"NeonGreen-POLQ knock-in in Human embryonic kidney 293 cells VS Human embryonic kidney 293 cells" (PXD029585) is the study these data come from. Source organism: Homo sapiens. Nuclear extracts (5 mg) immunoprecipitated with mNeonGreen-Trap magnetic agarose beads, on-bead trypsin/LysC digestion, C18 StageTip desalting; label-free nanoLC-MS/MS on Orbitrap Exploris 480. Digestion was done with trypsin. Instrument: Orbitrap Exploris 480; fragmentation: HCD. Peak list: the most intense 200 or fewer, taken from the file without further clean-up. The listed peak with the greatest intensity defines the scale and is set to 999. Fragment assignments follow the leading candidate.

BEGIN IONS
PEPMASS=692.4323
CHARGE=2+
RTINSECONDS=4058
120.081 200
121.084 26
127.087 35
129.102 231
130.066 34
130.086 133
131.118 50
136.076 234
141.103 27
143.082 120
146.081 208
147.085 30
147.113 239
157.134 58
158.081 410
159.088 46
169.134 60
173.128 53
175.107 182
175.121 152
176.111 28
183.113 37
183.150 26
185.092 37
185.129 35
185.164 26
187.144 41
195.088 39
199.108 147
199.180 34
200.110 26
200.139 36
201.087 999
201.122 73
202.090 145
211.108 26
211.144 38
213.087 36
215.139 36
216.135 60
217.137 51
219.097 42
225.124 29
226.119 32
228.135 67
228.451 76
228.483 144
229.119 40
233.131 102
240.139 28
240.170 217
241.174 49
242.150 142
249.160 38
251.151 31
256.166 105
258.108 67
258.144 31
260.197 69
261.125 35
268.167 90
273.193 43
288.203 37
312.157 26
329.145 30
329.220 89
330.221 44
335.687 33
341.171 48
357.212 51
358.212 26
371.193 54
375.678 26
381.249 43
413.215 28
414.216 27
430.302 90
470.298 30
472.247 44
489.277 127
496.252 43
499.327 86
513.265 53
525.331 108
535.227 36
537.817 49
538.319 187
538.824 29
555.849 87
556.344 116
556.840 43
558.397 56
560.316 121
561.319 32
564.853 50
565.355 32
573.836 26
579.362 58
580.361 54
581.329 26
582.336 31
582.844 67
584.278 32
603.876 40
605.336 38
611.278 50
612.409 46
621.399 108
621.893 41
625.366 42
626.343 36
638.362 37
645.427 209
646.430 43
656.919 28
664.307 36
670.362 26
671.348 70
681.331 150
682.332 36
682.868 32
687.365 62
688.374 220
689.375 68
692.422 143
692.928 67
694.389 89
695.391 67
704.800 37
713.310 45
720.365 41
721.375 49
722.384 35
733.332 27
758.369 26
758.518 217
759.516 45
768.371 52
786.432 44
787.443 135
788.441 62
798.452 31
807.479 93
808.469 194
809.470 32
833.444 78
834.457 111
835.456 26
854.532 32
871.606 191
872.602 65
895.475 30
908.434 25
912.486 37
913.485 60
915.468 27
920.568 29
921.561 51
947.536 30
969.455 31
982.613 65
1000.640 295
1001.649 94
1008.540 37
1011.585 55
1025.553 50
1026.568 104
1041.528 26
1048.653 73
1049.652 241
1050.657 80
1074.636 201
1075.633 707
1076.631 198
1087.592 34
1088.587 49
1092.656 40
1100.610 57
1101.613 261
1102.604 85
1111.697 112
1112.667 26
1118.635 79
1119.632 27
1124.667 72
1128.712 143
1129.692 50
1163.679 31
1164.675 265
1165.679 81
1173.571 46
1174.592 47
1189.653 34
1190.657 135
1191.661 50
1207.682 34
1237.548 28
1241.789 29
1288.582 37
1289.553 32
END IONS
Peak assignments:
y1 147.113
y2 260.197
y4 430.302
y5 558.397
y6 645.427
y7 758.518
y8 871.606
y9 1000.640
y10²⁺ 564.853
y11 1241.789
y11²⁺ 621.399
y12²⁺ 656.919
b2 143.082
b3 256.166
b5 513.265
b10 1011.585
b11 1124.667
y1-H2O 129.102
y1-NH3 130.086
y10-H2O²⁺ 555.849
y10-NH3²⁺ 556.344
internal LSK 329.220
internal LQE 371.193
internal LSK iso1 330.221
y10-NH3²⁺ iso1 556.840
y10²⁺ iso1 565.355
y6 iso1 646.430
y7 iso1 759.516
y8 iso1 872.602
y9 iso1 1001.649
What it could be: {"AALQELLSKGLIK": "99%"}
Error: +0.2 ppm | Backbone bonds with an ion: 12 of 12 | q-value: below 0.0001 | Source protein: Small ribosomal subunit protein eS25 (RPS25, P62851) | Residues: 86-98 | Neutral mass: 1382.850 Da | Residues the ladder does not order: none